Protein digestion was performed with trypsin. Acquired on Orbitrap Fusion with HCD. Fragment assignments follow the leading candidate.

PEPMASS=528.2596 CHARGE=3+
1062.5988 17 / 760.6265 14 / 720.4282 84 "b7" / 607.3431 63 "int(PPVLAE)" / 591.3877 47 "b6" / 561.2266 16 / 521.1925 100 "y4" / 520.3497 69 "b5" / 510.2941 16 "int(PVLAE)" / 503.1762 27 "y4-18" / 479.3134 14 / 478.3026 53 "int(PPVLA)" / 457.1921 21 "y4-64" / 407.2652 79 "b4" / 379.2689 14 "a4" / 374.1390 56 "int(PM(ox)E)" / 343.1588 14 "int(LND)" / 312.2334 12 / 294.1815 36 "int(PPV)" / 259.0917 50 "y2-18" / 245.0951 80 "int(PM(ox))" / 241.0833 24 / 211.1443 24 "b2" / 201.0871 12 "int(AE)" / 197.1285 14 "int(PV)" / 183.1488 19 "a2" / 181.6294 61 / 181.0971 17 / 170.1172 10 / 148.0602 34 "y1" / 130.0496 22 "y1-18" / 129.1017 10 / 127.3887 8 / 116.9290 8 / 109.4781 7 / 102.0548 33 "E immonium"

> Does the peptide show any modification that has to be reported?
Yes, report oxidation on M12.

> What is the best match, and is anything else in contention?
IPPVLAELNDPM(ox)EE
Probability correct: 99%
Alternative assignments: n/a

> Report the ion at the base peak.
You are looking at y4 at m/z 521.1925, which corresponds to the last 4 residues (PMEE), charge 1+.

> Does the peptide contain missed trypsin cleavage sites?
None.